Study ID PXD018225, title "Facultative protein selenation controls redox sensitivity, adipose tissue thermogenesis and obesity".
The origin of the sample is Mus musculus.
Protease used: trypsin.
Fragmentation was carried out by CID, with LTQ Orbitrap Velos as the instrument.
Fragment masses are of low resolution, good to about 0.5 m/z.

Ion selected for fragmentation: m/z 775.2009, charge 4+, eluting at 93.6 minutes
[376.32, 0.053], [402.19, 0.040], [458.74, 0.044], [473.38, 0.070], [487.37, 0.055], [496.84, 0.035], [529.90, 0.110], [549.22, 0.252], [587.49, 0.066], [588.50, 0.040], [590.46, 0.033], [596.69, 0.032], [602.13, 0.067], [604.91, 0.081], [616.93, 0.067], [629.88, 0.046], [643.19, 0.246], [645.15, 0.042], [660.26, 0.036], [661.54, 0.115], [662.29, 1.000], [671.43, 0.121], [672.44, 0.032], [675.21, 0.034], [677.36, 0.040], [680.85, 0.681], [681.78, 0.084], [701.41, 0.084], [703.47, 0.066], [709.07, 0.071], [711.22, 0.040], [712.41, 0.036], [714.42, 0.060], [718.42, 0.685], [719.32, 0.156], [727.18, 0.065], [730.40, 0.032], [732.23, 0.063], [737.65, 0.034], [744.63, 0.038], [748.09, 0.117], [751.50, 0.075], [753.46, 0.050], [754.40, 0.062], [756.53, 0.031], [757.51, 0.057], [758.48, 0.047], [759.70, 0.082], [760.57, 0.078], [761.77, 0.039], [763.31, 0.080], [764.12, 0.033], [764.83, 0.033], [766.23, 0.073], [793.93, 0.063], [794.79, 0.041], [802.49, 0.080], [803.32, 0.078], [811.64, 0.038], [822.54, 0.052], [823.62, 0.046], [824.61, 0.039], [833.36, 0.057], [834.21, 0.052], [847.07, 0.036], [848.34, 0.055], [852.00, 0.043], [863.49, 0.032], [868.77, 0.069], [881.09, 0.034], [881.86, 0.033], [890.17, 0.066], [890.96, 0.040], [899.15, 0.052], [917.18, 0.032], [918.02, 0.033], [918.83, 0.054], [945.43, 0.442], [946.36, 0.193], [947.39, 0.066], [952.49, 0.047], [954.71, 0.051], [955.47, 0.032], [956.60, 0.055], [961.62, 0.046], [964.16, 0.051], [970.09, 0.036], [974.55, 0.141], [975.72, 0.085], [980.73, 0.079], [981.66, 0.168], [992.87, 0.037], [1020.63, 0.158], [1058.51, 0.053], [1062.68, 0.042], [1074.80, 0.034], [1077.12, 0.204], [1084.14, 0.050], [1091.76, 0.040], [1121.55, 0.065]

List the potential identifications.
[+229.1629]-AK[+229.1629]EEITK[+229.1629]VPENLLPFAVQC[+125.0477]R
Confidence: confident, 99%

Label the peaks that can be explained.
529.90	y8++
643.19	b11+++ or y10++
680.85	b12+++
701.41	y5+
718.42	b13+++
848.34	y6+
945.43	y7+
946.36	y7+ 13C
1020.63	b12++
1058.51	y8+
1077.12	b13++